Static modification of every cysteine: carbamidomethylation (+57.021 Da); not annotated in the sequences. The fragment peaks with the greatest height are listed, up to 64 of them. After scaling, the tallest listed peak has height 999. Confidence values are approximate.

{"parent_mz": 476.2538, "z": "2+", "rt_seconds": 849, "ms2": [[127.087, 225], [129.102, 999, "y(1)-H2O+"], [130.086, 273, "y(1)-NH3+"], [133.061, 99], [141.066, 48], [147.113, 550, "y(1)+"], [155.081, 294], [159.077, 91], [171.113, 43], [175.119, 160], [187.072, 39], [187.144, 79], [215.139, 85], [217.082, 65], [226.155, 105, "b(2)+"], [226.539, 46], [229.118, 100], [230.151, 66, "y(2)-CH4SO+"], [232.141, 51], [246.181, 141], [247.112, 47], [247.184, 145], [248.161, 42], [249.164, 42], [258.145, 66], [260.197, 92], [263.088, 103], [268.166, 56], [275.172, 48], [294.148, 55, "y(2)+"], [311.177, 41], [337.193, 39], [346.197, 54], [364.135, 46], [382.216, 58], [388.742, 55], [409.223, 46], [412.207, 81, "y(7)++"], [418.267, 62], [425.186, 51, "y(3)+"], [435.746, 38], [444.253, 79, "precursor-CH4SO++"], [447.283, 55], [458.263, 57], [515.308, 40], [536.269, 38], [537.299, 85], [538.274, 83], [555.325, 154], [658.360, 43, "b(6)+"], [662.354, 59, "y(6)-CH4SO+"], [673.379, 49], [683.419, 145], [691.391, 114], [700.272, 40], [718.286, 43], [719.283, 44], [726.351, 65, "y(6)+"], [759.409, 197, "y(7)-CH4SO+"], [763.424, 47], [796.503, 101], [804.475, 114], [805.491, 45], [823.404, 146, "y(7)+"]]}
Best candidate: KPTTVMM[+15.9949]K (98%)
Formula: C40H74N10O12S2 | Precursor error: +0.1 ppm | Share of listed intensity explained: 42% | From protein: ABC-type dipeptide/oligopeptide/nickel transport system, permease component (Ferpe_1839, H9UEE7) | Species: Fervidobacterium pennivorans

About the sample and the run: Organism: Fervidobacterium pennivorans DSM 9078. Protein digestion was performed with trypsin. Acquisition instrument: Orbitrap Exploris 480.